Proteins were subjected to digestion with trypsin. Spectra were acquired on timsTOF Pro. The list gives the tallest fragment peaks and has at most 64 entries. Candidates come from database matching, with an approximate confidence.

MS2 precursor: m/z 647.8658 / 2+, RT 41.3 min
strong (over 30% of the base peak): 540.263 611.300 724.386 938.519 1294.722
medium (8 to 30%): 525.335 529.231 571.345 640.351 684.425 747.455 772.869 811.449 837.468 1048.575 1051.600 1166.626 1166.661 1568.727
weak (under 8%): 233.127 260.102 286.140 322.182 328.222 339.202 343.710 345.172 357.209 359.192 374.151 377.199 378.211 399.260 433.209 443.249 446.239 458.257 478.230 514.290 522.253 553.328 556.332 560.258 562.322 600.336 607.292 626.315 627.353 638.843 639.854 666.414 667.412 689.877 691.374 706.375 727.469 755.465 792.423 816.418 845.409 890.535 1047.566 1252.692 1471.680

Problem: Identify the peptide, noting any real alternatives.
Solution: KDITLLAYETK (99%)

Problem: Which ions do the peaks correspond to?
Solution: 328.222 is internal ITL; 339.202 is b3-H2O; 357.209 is b3; 359.192 is y3-H2O; 377.199 is y3; 399.260 is internal TLLA; 443.249 is internal DITL; 458.257 is b4; 522.253 is y4-H2O; 540.263 is y4; 553.328 is b5-H2O; 571.345 is b5; 611.300 is y5; 666.414 is b6-H2O; 684.425 is b6; 706.375 is y6-H2O; 724.386 is y6; 727.469 is a7; 755.465 is b7; 837.468 is y7; 938.519 is y8; 1047.566 is b9; 1051.600 is y9; 1166.626 is y10; 1294.722 is parent

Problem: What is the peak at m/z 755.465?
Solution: Assignment for m/z 755.465: b7, i.e. the first 7 residues (KDITLLA), charge 1+.

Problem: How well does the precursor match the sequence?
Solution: The calculated m/z equals 647.8663; accordingly, the error equals -0.7 ppm.

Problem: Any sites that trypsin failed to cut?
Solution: The number of missed sites is 1: after K1.